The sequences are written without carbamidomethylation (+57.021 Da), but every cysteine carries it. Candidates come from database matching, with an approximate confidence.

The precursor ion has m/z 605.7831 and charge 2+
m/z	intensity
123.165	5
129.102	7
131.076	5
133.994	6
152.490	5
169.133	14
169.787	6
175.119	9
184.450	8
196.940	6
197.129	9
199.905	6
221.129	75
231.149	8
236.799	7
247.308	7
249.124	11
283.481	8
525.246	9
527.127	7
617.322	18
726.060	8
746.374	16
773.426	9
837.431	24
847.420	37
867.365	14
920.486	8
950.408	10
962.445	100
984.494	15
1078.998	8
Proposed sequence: TFDTEEEAIR, probability 99%
Mods: none
Elemental formula: C51H79N13O21
Monoisotopic mass: 1209.5513 Da
Precursor error: +0.2 ppm
Intensity explained: 55%
Bond coverage: 5 of 9
Source protein: Gamma-aminobutyraldehyde dehydrogenase (prr, A0A0D8FY51)
Species: Ferrimicrobium acidiphilum
Neutral mass: 1209.552 Da
Peptide ends: one end was not made by the enzyme
Order not fixed by the main ion series: T1-F2, E6-I9
Fragment matches: 175.119 = y(1) +R | 617.322 = y(5) | 746.374 = y(6) +E | 847.420 = y(7) +T | 962.445 = y(8) +D | 249.124 = b(2) +TF | 221.129 = a(2)

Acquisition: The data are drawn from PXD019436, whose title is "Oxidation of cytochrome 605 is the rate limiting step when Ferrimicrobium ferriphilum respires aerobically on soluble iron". Organism of origin: Ferrimicrobium acidiphilum DSM 19497. Conditions of this sample: strain: DSM 19497; material: cells. The protease here was trypsin. Fragmentation by HCD; spectra measured on Orbitrap Fusion.